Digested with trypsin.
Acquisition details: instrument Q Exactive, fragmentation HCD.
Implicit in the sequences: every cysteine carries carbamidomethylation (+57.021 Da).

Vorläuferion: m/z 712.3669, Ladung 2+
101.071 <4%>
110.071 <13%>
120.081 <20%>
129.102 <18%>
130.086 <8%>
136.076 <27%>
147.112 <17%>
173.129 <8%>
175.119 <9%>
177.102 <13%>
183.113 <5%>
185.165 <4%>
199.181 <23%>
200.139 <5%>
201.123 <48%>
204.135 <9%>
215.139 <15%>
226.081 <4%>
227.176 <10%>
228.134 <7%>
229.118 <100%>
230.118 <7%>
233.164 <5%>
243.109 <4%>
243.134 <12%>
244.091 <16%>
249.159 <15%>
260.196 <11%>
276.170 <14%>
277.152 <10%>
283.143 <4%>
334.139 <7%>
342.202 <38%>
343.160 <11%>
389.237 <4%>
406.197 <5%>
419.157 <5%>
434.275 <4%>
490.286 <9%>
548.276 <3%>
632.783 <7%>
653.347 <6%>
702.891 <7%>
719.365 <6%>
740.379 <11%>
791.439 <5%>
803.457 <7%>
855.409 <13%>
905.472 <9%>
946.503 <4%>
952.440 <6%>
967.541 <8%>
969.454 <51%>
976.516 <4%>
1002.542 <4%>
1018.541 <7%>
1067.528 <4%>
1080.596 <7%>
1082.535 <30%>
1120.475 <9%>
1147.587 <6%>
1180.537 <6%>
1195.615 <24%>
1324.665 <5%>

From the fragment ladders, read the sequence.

Precursor m/z 712.3669, charge 2+, neutral mass 1422.719 Da.

y ladder (C-terminus first), start = water + proton (19.018):
y1 147.112: +128.094 = K
y2 260.196: +113.084 = L/I
y3 389.237: +129.041 = E
y4 490.286: +101.049 = T
y5 653.347: +163.061 = Y
y6 740.379: +87.032 = S
y7 855.409: +115.030 = D
y8 969.454: +114.045 = N
y9 1082.535: +113.081 = L/I
y10 1195.615: +113.080 = L/I
y11 1324.665: +129.050 = E
Gap between the last y ion and the whole peptide (MH+): 99.06 = V

Starting from a proton (1.007), the b series reads from the N-terminus:
b2 229.118: +228.111 = a gap, perhaps D + L/I, or E + V, or M + P
b3 342.202: +113.084 = L/I

The matching sequence is VELLNDSYTELK, which has a calculated mass of 1422.724 Da. Telling L from I takes more than these masses.

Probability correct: 0.99
Explained peaks: 129.102 y_1-H2O | 130.086 y_1-NH3 | 136.076 imm. Y | 147.112 y_1 | 199.181 int. LL-CO | 200.139 int. LN-CO | 201.123 a_2 | 215.139 int. EL-CO | 227.176 int. LL | 228.134 int. LN | 229.118 b_2 | 243.134 int. EL | 260.196 y_2 | 342.202 b_3 | 343.160 int. LND | 389.237 y_3 | 490.286 y_4 | 653.347 y_5 | 740.379 y_6 | 855.409 y_7 | 969.454 y_8 | 1082.535 y_9 | 1195.615 y_10 | 1324.665 y_11